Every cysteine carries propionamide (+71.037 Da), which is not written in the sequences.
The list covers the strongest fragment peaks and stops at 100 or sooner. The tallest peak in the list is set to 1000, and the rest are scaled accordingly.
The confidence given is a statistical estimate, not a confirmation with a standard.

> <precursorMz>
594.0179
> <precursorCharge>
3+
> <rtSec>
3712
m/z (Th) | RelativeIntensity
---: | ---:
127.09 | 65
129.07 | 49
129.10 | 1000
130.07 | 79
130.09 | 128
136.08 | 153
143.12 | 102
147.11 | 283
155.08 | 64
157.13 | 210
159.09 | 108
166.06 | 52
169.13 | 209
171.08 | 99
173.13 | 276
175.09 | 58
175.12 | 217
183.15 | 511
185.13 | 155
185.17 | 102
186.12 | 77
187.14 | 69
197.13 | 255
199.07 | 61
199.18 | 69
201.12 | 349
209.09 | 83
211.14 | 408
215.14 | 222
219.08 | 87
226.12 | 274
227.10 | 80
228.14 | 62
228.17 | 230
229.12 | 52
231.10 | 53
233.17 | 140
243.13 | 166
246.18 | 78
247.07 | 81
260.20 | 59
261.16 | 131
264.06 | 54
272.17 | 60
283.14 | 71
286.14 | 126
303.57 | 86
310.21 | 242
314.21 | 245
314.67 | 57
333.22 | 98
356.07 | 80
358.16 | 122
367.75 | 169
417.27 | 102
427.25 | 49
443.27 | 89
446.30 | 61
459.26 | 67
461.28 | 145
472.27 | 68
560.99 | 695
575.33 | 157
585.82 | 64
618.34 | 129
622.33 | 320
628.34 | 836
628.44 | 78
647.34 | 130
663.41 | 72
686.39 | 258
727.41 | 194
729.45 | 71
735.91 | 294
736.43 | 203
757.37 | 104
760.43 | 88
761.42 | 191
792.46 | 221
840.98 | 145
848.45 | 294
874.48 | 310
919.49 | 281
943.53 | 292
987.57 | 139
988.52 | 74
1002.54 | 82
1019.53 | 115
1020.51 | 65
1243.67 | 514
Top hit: VPIVKPQVASWELSVK - 99%
Modified residues: none
Chemical formula: C84H138N20O22
Calculated mass: 1779.0295 Da
Bond coverage: 13 of 15
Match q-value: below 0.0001
From protein: Propionyl-CoA carboxylase alpha chain, mitochondrial (PCCA, A0A3Q1LYL5)
Taxon: Bos taurus
Measured neutral mass: 1779.032 Da
Residues whose order the peaks leave open: P6-V8
Labelled peaks: 129.10 (y1-H2O) | 130.09 (y1-NH3) | 147.11 (y1) | 159.09 (imm. W) | 169.13 (a2) | 197.13 (b2) | 215.14 (y4-NH3^2) | 228.17 (y2-H2O) | 246.18 (y2) | 310.21 (b3) | 333.22 (y3) | 446.30 (y4) | 560.99 (y15^3) | 575.33 (y5) | 622.33 (y11^2) | 686.39 (y12^2) | 727.41 (y13-NH3^2) | 735.91 (y13^2) | 761.42 (y6) | 792.46 (y14^2) | 840.98 (y15^2) | 848.45 (y7) | 919.49 (y8) | 1243.67 (y11)
Probable co-eluting peptide: SILFVPTSAPR [z=2] - 175.12 (y1) | 201.12 (b2) | 272.17 (y2) | 314.21 (b3) | 461.28 (b4) | 628.34 (y6) | 874.48 (y8)

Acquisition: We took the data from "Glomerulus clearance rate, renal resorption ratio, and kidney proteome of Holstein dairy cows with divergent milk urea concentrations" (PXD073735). The sample was sourced from Bos taurus. Experimental condition: strain: German Holstein; material: kidney cortex and medulla; medium: total mixed ration, 15% crude protein. For digestion, trypsin was used. Mass spectrometer used: Q Exactive HF.